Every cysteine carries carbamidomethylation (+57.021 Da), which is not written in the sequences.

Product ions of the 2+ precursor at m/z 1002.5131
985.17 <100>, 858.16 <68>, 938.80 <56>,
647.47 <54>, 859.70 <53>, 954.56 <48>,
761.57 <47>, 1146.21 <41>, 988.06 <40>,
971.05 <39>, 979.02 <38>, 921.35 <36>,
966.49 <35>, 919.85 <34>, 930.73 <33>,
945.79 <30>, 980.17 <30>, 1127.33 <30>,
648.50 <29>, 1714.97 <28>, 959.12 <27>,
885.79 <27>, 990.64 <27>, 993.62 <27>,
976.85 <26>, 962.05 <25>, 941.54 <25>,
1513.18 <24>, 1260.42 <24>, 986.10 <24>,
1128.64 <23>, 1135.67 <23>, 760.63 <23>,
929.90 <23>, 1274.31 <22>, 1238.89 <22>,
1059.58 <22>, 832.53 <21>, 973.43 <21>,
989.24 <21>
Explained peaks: 647.47 = y5 | 648.50 = y5 M+1 | 760.63 = y6 | 859.70 = y7 | 941.54 = y8-NH3 | 945.79 = y18++ or b10 | 993.62 = p-H2O++ | 1059.58 = y9 | 1128.64 = b12-NH3
Top candidate: NTIASASQDGTVVIWTQGR
Match probability: 60%
Precursor neutral mass: 2003.012 Da

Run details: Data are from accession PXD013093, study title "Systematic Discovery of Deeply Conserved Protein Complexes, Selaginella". Sample: Selaginella moellendorffii. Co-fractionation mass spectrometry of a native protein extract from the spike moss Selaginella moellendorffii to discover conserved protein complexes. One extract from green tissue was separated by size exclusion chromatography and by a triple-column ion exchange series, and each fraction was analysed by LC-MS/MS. The sample: run type: fraction series; material: green tissue; extract: native protein extract, size exclusion chromatography; fraction: SEC fraction 30. The protease used was trypsin. Note that the instrument was Orbitrap Fusion Lumos. The fragment scans are low resolution (about ±0.5 m/z).